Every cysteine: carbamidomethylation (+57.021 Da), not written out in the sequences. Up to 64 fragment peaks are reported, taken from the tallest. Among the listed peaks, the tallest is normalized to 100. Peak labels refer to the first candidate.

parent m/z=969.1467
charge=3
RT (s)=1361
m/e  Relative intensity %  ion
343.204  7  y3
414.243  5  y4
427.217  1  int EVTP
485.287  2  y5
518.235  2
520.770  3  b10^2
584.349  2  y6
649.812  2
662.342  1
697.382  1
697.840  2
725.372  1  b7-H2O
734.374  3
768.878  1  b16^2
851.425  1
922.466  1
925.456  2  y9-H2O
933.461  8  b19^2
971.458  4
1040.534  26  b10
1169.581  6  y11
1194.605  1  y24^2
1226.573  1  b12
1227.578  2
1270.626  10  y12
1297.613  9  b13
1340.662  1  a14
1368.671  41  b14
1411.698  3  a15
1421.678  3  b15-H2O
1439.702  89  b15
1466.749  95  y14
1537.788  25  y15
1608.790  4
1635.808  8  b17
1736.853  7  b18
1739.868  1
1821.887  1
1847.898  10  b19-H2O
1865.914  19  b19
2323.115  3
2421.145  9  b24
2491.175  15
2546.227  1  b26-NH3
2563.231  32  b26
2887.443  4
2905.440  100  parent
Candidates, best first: {"STEVTPKPAEGEAAAPVTEPTEEVAAPAR": 0.99}
Error: -5.8 ppm | Bonds covered: 14 of 28 | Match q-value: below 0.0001 | Protein's organism: Periconia digitata

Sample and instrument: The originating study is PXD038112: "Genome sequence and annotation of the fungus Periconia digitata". Sample origin: Periconia digitata. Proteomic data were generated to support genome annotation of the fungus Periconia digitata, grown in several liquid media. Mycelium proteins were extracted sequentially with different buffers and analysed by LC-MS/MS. Recorded for this sample: strain: Y3 (CNCM I-4278); material: mycelium. Proteins were subjected to digestion with trypsin. Instrument used: timsTOF Pro.